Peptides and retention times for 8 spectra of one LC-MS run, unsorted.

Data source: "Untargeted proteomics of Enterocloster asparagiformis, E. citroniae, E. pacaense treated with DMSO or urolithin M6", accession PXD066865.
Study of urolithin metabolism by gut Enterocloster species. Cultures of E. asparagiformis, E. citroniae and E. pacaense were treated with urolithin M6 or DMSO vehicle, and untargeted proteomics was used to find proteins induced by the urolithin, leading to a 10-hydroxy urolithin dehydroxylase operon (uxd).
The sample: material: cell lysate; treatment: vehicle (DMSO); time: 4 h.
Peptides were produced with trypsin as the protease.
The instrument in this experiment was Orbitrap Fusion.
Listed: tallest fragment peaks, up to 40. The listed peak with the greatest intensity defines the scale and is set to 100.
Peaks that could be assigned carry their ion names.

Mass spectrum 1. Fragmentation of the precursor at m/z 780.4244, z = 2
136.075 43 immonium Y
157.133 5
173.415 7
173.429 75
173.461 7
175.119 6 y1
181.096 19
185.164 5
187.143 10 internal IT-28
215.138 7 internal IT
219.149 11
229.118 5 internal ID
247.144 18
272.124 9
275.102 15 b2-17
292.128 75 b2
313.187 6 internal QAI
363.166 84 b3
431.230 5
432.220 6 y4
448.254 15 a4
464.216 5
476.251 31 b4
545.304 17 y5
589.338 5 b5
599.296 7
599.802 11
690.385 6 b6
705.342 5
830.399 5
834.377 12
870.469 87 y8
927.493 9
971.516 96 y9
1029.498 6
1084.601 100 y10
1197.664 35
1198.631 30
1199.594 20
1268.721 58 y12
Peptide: YQAIITPIDIAGER
Confidence: 99%
Retention time: 111.4 min

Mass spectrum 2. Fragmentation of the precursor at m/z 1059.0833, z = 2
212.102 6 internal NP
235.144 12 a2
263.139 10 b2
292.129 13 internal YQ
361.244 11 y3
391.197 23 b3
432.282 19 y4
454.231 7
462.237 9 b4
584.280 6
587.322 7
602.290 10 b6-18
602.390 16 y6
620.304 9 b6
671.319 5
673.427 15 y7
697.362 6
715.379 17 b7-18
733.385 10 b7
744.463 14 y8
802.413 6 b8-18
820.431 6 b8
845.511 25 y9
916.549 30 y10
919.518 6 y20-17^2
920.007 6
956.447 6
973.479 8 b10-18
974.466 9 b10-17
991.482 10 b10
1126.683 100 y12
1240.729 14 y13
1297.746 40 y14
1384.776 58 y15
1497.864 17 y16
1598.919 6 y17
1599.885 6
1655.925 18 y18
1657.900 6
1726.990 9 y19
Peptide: VYQAGTLSGNPIATAAGIATLK
Confidence: 99%
Retention time: 121.3 min

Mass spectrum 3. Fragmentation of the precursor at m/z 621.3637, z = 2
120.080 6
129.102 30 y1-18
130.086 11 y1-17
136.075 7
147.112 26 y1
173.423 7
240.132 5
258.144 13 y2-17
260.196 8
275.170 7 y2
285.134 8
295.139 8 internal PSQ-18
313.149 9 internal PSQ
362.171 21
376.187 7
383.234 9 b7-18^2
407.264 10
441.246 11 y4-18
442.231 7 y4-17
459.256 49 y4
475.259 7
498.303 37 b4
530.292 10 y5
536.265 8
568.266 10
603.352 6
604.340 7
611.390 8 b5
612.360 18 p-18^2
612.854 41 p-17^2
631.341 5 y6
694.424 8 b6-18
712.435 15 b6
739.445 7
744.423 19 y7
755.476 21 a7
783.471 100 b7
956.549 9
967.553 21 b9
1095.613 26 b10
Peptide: RLIDITAPSQK
Confidence: 99%
Retention time: 65.7 min

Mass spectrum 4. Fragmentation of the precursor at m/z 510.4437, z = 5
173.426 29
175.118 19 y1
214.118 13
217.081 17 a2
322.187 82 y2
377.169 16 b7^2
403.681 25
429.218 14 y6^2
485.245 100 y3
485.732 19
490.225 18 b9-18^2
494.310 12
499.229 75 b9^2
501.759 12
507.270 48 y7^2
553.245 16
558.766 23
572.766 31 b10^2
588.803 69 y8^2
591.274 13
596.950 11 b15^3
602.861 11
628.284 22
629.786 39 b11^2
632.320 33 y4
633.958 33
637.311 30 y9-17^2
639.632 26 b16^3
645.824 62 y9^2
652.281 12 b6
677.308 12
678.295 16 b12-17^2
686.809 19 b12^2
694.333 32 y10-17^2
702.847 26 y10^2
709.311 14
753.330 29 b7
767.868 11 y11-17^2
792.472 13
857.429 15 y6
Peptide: DEGGRHTPFFNNYRPQFYFR
Confidence: 99%
Retention time: 102.9 min

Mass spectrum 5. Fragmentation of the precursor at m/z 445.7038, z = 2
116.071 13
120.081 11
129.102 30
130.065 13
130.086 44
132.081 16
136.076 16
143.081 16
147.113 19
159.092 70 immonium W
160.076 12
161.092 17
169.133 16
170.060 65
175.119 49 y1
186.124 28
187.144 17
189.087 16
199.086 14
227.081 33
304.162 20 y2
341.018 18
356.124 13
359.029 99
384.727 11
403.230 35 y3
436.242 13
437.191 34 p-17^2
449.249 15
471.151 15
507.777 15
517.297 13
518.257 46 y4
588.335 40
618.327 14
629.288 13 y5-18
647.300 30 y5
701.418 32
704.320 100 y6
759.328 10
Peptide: WGEDVER
Confidence: 99%
Retention time: 54.3 min

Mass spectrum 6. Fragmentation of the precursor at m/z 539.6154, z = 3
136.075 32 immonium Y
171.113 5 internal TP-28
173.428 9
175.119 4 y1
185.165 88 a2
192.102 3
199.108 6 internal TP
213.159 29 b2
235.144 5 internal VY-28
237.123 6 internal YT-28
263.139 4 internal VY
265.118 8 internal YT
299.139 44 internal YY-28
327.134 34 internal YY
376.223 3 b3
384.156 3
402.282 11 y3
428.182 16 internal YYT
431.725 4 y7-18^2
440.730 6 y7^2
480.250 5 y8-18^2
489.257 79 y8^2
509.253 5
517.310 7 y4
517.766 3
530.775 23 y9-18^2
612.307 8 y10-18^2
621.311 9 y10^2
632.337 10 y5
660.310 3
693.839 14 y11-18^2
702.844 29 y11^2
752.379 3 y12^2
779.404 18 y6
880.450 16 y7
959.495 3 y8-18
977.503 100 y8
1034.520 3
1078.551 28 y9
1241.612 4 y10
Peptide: LVYYTPTFDDKVR
Confidence: 99%
Retention time: 88.9 min

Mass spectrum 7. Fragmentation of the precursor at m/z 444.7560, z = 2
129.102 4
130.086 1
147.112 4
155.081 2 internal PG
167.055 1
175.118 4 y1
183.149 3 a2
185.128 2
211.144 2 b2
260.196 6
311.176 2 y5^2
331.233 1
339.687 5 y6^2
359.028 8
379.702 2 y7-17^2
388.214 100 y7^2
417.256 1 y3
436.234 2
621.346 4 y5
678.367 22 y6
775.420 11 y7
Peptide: IPGGFNKR
Confidence: 99%
Retention time: 37.4 min

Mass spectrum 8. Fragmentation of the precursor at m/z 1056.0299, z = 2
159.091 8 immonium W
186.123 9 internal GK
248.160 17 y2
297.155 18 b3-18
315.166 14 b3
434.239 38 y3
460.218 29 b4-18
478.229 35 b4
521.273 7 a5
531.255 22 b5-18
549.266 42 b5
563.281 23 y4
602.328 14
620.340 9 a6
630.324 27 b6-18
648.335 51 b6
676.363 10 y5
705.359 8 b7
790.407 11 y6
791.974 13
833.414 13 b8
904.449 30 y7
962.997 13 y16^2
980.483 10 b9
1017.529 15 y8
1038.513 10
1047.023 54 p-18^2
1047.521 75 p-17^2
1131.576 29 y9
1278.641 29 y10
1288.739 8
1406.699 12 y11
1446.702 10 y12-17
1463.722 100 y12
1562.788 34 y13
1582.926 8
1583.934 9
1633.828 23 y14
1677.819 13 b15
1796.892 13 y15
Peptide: EGKYAVGQFNINNLEWTK
Confidence: 99%
Retention time: 109.4 min